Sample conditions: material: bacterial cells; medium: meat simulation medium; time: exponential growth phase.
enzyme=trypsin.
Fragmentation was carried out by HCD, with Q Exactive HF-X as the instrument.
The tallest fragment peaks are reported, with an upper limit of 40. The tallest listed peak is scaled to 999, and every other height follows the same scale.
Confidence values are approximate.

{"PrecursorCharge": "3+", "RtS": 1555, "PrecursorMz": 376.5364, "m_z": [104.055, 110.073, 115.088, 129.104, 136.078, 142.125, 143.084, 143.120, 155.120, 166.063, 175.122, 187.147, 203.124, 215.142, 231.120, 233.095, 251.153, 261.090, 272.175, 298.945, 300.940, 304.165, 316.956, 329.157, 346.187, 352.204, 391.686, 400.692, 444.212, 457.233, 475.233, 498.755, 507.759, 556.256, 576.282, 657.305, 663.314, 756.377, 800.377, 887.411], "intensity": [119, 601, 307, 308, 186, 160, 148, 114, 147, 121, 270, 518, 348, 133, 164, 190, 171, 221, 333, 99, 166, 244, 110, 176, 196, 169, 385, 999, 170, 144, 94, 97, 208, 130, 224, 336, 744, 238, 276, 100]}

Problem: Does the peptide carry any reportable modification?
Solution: No, none.

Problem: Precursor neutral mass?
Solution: Applying (m/z − 1.00728) × 3 yields 1126.587 Da.

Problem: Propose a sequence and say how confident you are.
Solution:
#1 LTIHSTEGNR (confidence 99%)

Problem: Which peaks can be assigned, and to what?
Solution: y1 = 175.122, y3 = 346.187, y4 = 475.233, y5 = 576.282, y6 = 663.314, y7 = 800.377, y7^2 = 400.692, y8^2 = 457.233, y9^2 = 507.759, b2 = 215.142, y7-H2O^2 = 391.686, y9-H2O^2 = 498.755, a2 = 187.147, internal-IH = 251.153, internal-TIH = 352.204, imm(H) = 110.073
Probably mixed in: AAVMVTHDER, 3+, precursor 376.86. Ions: b2 = 143.084, y2 = 304.165, y4 = 556.256, y5 = 657.305, y6 = 756.377, y7 = 887.411